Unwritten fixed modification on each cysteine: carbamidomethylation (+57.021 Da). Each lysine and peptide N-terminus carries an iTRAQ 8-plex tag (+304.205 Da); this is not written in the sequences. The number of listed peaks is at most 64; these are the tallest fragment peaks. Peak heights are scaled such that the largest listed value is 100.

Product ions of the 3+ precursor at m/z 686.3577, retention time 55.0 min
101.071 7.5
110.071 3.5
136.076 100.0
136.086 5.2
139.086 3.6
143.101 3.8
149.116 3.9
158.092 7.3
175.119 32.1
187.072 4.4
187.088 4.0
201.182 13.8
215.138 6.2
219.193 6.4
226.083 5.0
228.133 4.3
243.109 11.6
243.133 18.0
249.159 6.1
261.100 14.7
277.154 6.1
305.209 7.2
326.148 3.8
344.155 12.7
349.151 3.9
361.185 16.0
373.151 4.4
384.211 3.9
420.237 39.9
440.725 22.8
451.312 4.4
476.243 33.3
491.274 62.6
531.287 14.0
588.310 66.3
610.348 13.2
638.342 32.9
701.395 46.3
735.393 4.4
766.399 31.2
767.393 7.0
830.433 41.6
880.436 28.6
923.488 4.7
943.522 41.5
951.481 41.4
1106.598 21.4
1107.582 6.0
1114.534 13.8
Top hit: DAFQNAYLELGGLGER
How sure: 0.99
Chemical formula: C84[13C]7H141N24[15N]O29 | Calculated monoisotopic mass: 2056.0532 Da | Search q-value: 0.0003 | Observed mass: 2056.051 Da
Fragment ions:
ion	m/z
immonium Y	136.076
y6	588.310
b2	491.274
y7	701.395
y8	830.433
y9	943.522
b6	951.481
b1	420.237
b3	638.342
y1	175.119
b4	766.399
b5	880.436
y10	1106.598
internal LE	243.133
y3	361.185
y5	531.287
b7	1114.534
a3	610.348
y3-17	344.155
internal QN	243.109
immonium Q	101.071
y1-17	158.092
cleaved tag	305.209
internal LE-28	215.138
internal YL-28	249.159
internal YL	277.154
a6	923.488
internal GE	187.072
internal LGG	228.133
internal NAY	349.151

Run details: Protease used: trypsin. MS used: Q Exactive.